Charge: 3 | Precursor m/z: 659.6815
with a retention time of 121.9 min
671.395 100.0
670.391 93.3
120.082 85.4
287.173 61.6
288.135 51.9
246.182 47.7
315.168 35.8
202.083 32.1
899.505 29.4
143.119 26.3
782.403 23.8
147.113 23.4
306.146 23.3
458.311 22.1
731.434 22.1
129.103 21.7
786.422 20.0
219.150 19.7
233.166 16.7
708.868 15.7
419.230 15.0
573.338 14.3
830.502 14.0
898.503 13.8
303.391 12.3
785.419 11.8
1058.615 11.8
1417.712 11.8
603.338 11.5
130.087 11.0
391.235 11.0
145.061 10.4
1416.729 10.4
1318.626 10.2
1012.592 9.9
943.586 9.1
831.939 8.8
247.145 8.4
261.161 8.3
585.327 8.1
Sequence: SGGIVFGDDADLVKLEDVK
Confidence in the match: very high, 99%
Molecular formula: C87H141N21O31 | Calculated monoisotopic mass: 1976.0102 Da | Bonds covered: 12 of 18 | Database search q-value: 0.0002 | Specificity: one end was not made by the enzyme | Residues the ladder does not order: S1-G2, G7-A10, L15-D17
Assigned peaks: {"immonium F": 120.082, "y1-H2O": 129.103, "y1-NH3": 130.087, "b2": 145.061, "y1": 147.113, "b3": 202.083, "y2": 246.182, "a4": 287.173, "b4": 315.168, "y5-H2O": 585.327, "y5": 603.338, "y13^2+": 708.868, "y6": 731.434, "y14^2+": 782.403, "y7": 830.502, "y15^2+": 831.939, "y8": 943.586, "y9": 1058.615, "y13": 1416.729}

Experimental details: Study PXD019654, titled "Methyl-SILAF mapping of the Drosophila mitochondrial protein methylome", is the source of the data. The sample originates from Drosophila melanogaster. Proteolytic enzyme: trypsin. The data were collected using HCD fragmentation.